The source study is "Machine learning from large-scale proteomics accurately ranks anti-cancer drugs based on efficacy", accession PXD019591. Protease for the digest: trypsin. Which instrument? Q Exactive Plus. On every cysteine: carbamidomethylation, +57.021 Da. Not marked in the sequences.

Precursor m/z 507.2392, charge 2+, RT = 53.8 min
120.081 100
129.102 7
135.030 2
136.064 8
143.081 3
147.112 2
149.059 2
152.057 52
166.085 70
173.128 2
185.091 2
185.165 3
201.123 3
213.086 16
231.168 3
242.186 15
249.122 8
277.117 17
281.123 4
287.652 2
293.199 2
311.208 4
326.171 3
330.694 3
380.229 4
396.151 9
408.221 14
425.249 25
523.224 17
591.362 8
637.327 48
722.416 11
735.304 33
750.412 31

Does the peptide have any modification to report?
Yes, phosphorylation on S3.

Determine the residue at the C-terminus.
Phenylalanine, F.

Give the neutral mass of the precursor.
It is 1012.464 Da, since (m/z − 1.00728) × 2 gives that value.

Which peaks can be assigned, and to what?
m/z 166.09: y1 +F
m/z 242.19: b2 +KL
m/z 523.22: b4 +S[+79.9663]N
m/z 735.30: b6 +PD
m/z 311.21: b3-H3PO4
m/z 425.25: b4-H3PO4
m/z 637.33: b6-H3PO4
m/z 750.41: b7-H3PO4
m/z 185.09: internal PD-CO
m/z 213.09: internal PD
m/z 326.17: internal PDI
m/z 120.08: F immonium

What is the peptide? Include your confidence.
KLS[+79.9663]NPDIF
Probability correct: 0.99

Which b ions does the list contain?
b2, b4 and b6.

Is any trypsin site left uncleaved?
The number of missed sites is 1: after K1.

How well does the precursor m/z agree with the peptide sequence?
The calculated value is m/z 507.2388, and the resulting error is +0.8 ppm.